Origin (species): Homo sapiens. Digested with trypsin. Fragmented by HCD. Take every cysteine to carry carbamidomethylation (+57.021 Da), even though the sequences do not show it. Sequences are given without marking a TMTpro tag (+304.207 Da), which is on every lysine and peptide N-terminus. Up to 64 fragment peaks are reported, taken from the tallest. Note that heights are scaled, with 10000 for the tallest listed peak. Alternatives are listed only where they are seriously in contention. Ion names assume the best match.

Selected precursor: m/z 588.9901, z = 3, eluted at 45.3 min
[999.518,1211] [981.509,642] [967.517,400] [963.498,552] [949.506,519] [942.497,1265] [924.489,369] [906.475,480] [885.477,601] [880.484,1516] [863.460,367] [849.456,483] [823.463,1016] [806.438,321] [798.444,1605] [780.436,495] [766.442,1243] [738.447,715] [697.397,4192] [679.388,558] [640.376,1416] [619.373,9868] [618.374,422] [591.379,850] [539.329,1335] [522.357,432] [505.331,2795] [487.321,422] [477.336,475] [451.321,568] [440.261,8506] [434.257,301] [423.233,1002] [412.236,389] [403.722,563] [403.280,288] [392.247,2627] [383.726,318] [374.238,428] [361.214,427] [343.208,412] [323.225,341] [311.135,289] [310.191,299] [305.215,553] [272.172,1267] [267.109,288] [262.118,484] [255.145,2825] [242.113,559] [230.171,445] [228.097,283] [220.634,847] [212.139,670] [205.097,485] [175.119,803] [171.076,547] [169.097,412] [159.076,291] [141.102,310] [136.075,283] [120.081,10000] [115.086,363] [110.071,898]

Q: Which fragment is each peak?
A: y1 at 175.12 | y2 at 272.17 | y3 at 343.21 | y4 at 440.26 | y4^2 at 220.63 | y5 at 539.33 | y6 at 640.38 | y7 at 697.40 | y8 at 798.44 | y9 at 885.48 | y10 at 942.50 | y11 at 999.52 | b1 at 392.25 | b2 at 505.33 | b3 at 619.37 | b4 at 766.44 | b5 at 823.46 | b6 at 880.48 | b7 at 967.52 | y2-17 at 255.15 | y4-17 at 423.23 | y7-18 at 679.39 | y8-18 at 780.44 | y10-18 at 924.49 | y11-18 at 981.51 | b2-18 at 487.32 | b5-17 at 806.44 | b6-17 at 863.46 | b7-18 at 949.51 | a2 at 477.34 | a3 at 591.38 | a4 at 738.45 | internal PA-28 at 141.10 | internal TG at 159.08 | internal PA at 169.10 | internal FG at 205.10 | internal NF at 262.12 | imm. F at 120.08 | intact tag at 305.22

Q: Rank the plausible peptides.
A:
  SLNFGGSTGTVPAPR, probability 99%

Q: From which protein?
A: S phase cyclin A-associated protein in the endoplasmic reticulum (SCAPER, Q9BY12), residues 200 to 214.

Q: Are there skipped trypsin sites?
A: It has none.

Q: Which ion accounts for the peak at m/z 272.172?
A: That peak, m/z 272.172, is y2: the last 2 residues (PR), charge 1+.

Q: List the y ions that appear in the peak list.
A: y1, y2, y3, y4, y5, y6, y7, y8, y9, y10 and y11.